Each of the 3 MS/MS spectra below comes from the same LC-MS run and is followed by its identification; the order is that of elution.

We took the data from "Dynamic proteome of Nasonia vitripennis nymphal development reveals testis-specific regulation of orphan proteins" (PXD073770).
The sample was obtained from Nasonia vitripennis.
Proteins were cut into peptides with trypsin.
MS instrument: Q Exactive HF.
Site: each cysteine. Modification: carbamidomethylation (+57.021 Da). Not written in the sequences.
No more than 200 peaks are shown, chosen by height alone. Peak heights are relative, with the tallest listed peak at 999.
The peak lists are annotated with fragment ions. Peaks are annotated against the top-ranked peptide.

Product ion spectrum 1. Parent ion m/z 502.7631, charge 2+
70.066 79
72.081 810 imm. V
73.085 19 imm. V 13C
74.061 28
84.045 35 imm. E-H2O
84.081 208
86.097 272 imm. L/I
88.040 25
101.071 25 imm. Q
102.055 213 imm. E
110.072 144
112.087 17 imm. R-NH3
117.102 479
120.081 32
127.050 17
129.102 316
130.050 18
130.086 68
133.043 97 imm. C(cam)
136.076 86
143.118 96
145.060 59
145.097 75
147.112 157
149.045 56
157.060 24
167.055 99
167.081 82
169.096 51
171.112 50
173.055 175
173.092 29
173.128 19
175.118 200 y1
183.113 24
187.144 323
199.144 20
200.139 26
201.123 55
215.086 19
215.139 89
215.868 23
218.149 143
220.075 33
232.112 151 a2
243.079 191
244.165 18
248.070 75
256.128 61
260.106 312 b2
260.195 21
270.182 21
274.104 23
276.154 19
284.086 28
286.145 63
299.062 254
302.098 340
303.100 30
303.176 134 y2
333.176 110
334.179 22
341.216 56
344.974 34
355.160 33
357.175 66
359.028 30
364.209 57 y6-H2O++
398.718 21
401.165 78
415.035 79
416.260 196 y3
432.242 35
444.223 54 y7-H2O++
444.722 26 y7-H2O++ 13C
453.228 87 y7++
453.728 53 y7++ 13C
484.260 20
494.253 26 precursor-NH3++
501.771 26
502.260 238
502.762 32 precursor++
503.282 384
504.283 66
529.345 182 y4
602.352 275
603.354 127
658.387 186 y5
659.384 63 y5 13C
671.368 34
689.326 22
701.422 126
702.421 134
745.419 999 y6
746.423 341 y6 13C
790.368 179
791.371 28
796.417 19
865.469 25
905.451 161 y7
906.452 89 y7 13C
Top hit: VCSELIQR
Posterior probability: 99%
Molecular formula: C41H73N13O14S | Share of listed intensity explained: 42% | Bond coverage: 7 of 7 | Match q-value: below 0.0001 | Protein: Small ribosomal subunit protein uS10 (A0A7M7GI88) | Taxon: Nasonia vitripennis

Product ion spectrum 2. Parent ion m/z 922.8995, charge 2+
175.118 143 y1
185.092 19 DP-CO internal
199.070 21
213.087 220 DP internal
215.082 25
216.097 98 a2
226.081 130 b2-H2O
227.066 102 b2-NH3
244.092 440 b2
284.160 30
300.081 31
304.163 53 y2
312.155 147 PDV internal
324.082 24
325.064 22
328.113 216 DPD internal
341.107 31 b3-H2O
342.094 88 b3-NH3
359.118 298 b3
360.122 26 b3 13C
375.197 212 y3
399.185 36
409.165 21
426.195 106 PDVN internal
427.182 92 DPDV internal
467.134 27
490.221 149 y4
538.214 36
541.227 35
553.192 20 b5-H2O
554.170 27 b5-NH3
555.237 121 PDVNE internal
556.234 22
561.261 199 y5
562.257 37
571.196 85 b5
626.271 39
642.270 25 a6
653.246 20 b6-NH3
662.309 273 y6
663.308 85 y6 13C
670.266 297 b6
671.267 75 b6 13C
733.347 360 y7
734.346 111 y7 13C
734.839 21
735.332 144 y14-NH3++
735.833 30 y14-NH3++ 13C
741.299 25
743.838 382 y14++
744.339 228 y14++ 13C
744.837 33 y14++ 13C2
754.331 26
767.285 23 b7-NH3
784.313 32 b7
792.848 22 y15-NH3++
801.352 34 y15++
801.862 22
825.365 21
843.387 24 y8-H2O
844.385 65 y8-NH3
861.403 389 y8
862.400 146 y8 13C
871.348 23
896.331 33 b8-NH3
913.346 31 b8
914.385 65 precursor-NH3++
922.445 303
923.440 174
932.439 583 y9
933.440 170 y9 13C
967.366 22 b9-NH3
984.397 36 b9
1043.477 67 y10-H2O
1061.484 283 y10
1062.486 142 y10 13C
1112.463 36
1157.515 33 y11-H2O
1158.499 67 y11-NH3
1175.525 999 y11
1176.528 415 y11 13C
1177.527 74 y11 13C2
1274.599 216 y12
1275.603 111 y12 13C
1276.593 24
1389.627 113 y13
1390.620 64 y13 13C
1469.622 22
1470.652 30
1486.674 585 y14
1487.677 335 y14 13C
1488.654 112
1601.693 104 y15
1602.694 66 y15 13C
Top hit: NEDPDVNEAQATADAER
Posterior probability: 99%
Molecular formula: C72H113N23O34 | Share of listed intensity explained: 89% | Bond coverage: 15 of 16 | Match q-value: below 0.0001 | Protein: Annexin (100113566, A0A7M7ITC4) | Taxon: Nasonia vitripennis

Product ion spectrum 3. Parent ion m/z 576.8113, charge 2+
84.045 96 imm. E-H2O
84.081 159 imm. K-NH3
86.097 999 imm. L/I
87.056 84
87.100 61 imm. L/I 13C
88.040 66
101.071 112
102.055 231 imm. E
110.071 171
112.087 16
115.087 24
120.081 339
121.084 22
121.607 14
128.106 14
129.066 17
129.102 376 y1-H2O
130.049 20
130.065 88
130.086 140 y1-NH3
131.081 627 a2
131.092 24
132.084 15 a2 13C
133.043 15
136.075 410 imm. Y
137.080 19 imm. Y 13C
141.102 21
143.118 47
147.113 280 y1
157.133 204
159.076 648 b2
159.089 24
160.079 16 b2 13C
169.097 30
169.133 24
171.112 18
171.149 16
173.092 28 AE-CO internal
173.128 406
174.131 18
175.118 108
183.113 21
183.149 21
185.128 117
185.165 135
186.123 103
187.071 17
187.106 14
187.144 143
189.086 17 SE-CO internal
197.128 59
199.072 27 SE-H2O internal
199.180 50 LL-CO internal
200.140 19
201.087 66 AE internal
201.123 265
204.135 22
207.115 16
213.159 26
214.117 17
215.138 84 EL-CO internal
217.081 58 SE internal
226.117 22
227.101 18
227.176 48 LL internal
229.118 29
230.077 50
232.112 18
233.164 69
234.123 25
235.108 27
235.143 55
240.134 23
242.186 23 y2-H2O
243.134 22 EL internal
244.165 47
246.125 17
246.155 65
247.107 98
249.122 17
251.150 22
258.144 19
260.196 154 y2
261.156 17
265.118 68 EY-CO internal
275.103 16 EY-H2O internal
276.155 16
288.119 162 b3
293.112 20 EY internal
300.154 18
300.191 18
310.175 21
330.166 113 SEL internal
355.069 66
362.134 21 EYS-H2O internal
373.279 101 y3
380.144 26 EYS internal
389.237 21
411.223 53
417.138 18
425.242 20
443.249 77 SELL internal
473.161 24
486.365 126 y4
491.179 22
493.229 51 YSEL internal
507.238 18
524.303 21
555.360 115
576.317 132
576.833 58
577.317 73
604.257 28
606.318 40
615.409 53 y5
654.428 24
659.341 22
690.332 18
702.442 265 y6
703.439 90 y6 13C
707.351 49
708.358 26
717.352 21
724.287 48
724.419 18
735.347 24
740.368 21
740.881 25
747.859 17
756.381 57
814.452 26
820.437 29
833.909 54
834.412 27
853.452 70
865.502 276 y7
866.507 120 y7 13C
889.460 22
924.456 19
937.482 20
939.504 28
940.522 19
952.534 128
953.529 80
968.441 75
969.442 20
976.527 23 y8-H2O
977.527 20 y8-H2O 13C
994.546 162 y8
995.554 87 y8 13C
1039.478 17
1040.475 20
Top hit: SAEYSELLLK
Posterior probability: 99%
Molecular formula: C52H85N11O18 | Share of listed intensity explained: 55% | Bond coverage: 8 of 9 | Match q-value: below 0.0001